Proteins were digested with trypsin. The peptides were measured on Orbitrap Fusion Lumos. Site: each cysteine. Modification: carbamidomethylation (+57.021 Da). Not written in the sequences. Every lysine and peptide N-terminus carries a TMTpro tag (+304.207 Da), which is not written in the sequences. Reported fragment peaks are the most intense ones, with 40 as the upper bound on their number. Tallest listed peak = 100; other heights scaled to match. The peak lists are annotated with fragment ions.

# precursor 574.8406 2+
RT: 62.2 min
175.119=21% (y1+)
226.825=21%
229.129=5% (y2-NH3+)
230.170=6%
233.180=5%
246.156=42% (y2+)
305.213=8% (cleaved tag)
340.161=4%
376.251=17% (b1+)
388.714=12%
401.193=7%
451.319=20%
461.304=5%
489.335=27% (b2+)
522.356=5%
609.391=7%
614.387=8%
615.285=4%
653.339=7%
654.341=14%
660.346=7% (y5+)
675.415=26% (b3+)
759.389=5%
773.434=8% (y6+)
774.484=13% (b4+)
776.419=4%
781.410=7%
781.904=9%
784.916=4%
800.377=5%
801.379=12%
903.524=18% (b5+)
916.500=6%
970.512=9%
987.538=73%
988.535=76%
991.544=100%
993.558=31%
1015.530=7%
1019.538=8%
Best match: AIWVEAR 0.99
Mods: only the fixed ones; Chemical formula: C47[13C]7H86N12[15N]2O13; Precursor error: -0.7 ppm; Matched intensity: 29%; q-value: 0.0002; Order not fixed by the main ion series: none